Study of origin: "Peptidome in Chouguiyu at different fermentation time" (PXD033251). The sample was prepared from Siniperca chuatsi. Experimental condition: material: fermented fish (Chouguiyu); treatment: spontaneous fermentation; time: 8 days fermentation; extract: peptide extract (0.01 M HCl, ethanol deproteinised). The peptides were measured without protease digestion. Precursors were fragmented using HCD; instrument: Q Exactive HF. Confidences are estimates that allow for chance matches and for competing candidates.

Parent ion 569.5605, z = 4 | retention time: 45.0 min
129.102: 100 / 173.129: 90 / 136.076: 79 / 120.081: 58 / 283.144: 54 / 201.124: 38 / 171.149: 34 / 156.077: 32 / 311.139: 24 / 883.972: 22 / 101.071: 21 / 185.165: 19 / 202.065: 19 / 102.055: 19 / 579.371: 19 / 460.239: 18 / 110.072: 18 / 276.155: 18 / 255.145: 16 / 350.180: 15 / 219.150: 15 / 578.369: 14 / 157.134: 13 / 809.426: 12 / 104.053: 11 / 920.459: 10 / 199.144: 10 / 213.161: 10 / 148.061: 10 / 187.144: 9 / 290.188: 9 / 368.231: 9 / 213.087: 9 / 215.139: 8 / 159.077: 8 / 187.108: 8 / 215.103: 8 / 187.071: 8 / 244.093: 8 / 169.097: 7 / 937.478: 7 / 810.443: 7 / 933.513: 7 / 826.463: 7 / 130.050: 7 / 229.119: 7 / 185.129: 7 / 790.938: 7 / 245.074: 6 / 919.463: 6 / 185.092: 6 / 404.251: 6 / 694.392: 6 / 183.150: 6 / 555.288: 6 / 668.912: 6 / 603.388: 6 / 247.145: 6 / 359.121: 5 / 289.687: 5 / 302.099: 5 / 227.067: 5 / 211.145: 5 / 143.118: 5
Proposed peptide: YFVVDADEMYLKGKLVKKE
Match probability: 0.99
Mods: none
Molecular formula: C106H167N23O30S
Monoisotopic mass: 2274.1970 Da
Precursor error: +7.0 ppm
Cleavages seen: 10 of 18
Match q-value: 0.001
Measured neutral mass: 2274.213 Da
Residues whose order the peaks leave open: Y1-F2, D7-E8, Y10-V16
Peak identities:
102.055 immonium E
104.053 immonium M
120.081 immonium F
130.050 y1-H2O
136.076 immonium Y
148.061 y1
276.155 y2
283.144 a2
302.099 int. DAD
311.139 b2
404.251 y3
603.388 y10 2+
668.912 y11 2+
790.938 y13 2+
826.463 y14 2+
883.972 y15 2+
933.513 y16 2+